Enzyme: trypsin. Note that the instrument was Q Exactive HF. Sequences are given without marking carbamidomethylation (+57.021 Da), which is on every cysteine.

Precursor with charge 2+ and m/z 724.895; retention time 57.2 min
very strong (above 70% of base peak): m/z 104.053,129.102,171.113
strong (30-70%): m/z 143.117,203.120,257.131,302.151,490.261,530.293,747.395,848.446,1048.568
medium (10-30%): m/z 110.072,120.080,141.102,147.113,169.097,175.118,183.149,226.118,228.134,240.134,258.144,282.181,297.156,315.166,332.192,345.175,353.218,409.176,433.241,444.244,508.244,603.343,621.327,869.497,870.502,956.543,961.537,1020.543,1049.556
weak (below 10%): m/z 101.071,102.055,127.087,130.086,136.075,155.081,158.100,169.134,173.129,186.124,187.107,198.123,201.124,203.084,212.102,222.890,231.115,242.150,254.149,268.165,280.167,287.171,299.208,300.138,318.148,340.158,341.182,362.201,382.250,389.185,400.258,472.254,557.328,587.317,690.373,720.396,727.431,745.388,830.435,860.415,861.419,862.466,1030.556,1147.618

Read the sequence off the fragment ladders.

The uncharged mass of the precursor at m/z 724.895 (2+) is 1447.775 Da.

y-ion series, C-terminus onward, starting at 19.018 (water plus a proton):
y1 147.113: +128.095 = K
y3 332.192: +185.079 = a mass that would fit A + N, or G + Q
y4 433.241: +101.049 = T
y5 490.261: +57.020 = G
y6 603.343: +113.082 = L/I
y7 690.373: +87.030 = S
y8 747.395: +57.022 = G
y9 848.446: +101.051 = T
y10 961.537: +113.091 = L/I
y11 1048.568: +87.031 = S
y12 1147.618: +99.050 = V
How far from the last y ion to MH+? 301.16 = a gap, not read here

From the N-terminus, the b series, with one proton (1.007) as its origin:
b2 171.113: +170.106 = a mass that would fit A + V, or G + L/I
b3 302.151: +131.038 = M

Together the steps give (170.106 Da)MVSLTGSLGT(185.079 Da)K, with each open stretch written as its mass. Each L may be isoleucine.

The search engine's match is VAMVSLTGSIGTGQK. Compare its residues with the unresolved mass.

170.106 Da is VA, whose residues add up to 170.106.
185.079 Da is GQ, whose residues add up to 185.080.
Peptide mass: 1447.770 Da (calculated).

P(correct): 0.99
Matched peaks: 147.113 (y1) | 332.192 (y3) | 433.241 (y4) | 490.261 (y5) | 603.343 (y6) | 690.373 (y7) | 747.395 (y8) | 848.446 (y9) | 961.537 (y10) | 1048.568 (y11) | 1147.618 (y12) | 171.113 (b2) | 302.151 (b3) | 129.102 (y1-H2O) | 130.086 (y1-NH3) | 258.144 (y2-NH3) | 315.166 (y3-NH3) | 472.254 (y5-H2O) | 830.435 (y9-H2O) | 1030.556 (y11-H2O) | 143.117 (a2) | 169.097 (int VS-H2O) | 173.129 (int SL-CO) | 187.107 (int VS) | 201.124 (int SL) | 203.084 (int AM) | 203.120 (int MV-CO) | 231.115 (int MV) | 300.138 (int MVS-H2O) | 318.148 (int MVS) | 389.185 (int AMVS) | 101.071 (imm. Q) | 104.053 (imm. M)